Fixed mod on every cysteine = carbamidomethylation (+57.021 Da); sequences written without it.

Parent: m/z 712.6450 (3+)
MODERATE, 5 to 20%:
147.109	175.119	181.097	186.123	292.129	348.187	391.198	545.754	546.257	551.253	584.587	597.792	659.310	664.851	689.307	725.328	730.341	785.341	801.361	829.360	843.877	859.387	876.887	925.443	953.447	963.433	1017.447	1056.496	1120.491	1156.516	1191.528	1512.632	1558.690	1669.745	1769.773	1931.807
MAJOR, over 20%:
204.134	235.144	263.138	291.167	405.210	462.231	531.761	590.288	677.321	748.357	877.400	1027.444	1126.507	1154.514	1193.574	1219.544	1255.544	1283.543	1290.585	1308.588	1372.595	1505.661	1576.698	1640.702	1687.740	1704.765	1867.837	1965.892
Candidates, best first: unknown

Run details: Sample from Schistosoma mansoni. The sample: material: male head; time: adult, 45 days after mouse infection; sex: male. The proteins were cleaved with trypsin.